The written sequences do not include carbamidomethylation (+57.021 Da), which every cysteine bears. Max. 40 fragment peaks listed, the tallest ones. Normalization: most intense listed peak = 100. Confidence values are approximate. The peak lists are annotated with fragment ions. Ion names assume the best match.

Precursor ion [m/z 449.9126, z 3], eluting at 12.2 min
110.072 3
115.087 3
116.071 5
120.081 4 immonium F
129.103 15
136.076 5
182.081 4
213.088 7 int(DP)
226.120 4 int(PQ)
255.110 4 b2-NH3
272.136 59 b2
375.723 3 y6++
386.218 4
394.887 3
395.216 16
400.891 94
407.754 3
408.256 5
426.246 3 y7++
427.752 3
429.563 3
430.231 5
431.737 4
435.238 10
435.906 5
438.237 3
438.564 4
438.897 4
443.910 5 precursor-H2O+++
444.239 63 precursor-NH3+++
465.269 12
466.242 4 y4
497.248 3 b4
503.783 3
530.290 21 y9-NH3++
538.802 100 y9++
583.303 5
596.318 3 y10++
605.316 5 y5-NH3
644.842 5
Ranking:
1. RDPQTKRSRGF: very strong
Theoretical neutral mass: 1346.7167 Da | Error: -0.6 ppm | Share of listed intensity explained: 56% | Cleavages seen: 5 of 10 | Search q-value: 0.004 | Protein's organism: Homo sapiens | Neutral mass: 1346.716 Da | Order not fixed by the main ion series: P3-Q4, K6-R7, S8-F11

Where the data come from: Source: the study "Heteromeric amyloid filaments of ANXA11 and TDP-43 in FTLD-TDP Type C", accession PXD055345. The sample was taken from Homo sapiens. The proteins had been digested by chymotrypsin. The instrument was Q Exactive Plus, and the fragmentation method was HCD.